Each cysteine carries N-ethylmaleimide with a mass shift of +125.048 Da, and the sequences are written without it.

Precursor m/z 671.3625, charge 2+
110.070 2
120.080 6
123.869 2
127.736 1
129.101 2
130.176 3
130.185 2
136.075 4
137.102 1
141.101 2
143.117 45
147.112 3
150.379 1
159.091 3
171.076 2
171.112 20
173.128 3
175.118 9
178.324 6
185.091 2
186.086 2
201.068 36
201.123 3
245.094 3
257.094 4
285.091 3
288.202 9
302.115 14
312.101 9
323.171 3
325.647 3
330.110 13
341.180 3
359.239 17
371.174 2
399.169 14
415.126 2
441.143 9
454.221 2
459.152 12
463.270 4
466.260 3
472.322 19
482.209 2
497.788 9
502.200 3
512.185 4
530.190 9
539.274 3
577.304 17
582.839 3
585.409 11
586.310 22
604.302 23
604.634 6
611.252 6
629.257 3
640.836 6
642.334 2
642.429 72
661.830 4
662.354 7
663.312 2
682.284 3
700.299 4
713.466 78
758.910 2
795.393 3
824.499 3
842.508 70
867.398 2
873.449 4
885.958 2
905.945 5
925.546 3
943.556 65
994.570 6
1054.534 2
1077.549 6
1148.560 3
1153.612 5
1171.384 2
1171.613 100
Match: AVCTEAGLLALR, firm, 99%
Modified residues: only the fixed ones
Molecular formula: C58H100N16O18S
Calculated mass: 1340.7122 Da
Precursor error: -1.3 ppm
Matched intensity: 76%
Neutral mass: 1340.710 Da
Order not fixed by the main ion series: A1-V2
Matched peaks:
143.117 → a2
171.112 → b2
175.118 → y1
288.202 → y2
302.115 → internal-CT-CO
312.101 → internal-CT-H2O
330.110 → internal-CT
359.239 → y3
371.174 → a3
399.169 → b3
441.143 → internal-CTE-H2O
459.152 → internal-CTE
463.270 → y9-H2O++
472.322 → y4
482.209 → b4-H2O
530.190 → internal-CTEA
577.304 → y10-H2O++
585.409 → y5
586.310 → y10++
611.252 → b5-H2O
629.257 → b5
642.429 → y6
662.354 → precursor-H2O++
682.284 → b6-H2O
700.299 → b6
713.466 → y7
824.499 → y8-H2O
842.508 → y8
925.546 → y9-H2O
943.556 → y9
1054.534 → b10
1153.612 → y10-H2O
1171.613 → y10

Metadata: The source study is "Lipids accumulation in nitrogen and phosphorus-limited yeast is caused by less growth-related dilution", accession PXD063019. The study covers Yarrowia lipolytica and Rhodotorula toruloides. Recorded for this sample: strain: IFO0880; material: cells; method: label-free data-dependent acquisition, Orbitrap Fusion Lumos. Proteolysis was carried out with trypsin. Precursor fragmentation: HCD.